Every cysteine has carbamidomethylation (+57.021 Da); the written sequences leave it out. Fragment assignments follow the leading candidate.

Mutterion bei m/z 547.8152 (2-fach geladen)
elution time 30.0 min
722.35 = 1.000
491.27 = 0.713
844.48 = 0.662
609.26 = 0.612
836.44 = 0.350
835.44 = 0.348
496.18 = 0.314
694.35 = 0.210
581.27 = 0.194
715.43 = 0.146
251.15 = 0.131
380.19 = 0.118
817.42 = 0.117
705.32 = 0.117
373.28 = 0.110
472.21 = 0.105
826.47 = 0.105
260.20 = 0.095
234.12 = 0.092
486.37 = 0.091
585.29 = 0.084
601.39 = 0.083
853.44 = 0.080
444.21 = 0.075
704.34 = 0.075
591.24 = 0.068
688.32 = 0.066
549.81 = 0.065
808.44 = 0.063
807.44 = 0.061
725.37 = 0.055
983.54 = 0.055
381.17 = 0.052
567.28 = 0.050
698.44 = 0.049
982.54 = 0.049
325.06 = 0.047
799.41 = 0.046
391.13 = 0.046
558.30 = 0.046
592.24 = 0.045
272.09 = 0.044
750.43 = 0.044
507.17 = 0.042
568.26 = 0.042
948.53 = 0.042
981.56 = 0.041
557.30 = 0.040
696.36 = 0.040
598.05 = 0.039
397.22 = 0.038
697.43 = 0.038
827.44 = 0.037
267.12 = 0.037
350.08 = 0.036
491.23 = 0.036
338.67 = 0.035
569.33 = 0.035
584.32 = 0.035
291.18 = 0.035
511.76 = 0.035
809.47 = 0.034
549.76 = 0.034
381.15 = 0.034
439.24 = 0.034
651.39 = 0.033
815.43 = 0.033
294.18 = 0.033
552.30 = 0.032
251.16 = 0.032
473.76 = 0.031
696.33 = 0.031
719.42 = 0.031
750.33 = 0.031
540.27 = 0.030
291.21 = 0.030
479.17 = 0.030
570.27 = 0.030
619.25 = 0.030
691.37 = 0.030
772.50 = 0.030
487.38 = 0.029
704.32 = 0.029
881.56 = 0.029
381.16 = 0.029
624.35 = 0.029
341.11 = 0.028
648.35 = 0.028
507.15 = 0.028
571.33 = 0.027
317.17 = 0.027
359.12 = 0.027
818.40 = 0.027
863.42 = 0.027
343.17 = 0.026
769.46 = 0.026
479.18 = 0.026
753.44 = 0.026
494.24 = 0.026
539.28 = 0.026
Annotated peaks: none
Putative peptide: none found

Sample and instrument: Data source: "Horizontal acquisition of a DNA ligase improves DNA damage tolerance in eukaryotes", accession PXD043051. The biological source of the sample is Adineta vaga. Experimental condition: material: whole animal soluble protein extract. Enzyme: trypsin. Run on timsTOF Pro.